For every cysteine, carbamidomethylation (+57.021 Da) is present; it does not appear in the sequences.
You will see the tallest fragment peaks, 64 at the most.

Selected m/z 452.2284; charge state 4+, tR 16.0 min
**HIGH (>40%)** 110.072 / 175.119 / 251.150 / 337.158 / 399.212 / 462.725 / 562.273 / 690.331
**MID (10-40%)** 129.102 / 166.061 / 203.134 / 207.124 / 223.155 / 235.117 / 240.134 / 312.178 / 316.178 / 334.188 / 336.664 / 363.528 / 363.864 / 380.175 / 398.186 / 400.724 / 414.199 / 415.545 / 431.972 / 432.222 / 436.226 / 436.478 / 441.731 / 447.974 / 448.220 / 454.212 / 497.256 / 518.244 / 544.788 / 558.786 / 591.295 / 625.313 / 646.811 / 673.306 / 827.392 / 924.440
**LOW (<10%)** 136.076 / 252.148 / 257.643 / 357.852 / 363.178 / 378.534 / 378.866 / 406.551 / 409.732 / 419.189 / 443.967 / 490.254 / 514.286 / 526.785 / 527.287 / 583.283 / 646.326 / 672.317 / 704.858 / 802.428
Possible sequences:
1. HLM(ox)VQKEPHQYSHR - confident
PTMs: oxidation on M3 | Monoisotopic mass: 1804.8791 Da | Matched intensity: 78% | Bond coverage: 11 of 13 | Source protein: GTP-binding protein GEM (GEM, P55040) | Protein positions: 30-43 | Taxon: Homo sapiens | Measured neutral mass: 1804.884 Da
Assigned peaks:
- H immonium, 110.072
- Y immonium, 136.076
- y1+, 175.119
- PH-CO internal, 207.124
- a2+, 223.155
- PH internal, 235.117
- b2+, 251.150
- y2+, 312.178
- b3-CH4SO+, 334.188
- y5-H2O++, 336.664
- y5-NH3++, 337.158
- PHQ internal, 363.178
- b3-H2O+, 380.175
- b3+, 398.186
- y3+, 399.212
- y6++, 414.199
- b10+++, 415.545
- precursor-CH4SO++++, 436.226
- precursor-CH4SO++++ isotope, 436.478
- b7++, 441.731
- precursor-NH3++++, 447.974
- y7-NH3++, 454.212
- y7++, 462.725
- b8++, 490.254
- b4+, 497.256
- y8-H2O++, 518.244
- b9++, 558.786
- y4+, 562.273
- y9++, 591.295
- b5+, 625.313
- y10-NH3++, 646.811
- y5-H2O+, 672.317
- y5-NH3+, 673.306
- y5+, 690.331
- y11++, 704.858
- y6+, 827.392
- y7+, 924.440

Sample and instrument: Origin (species): Homo sapiens. Proteolysis: trypsin. Precursor fragmentation: HCD.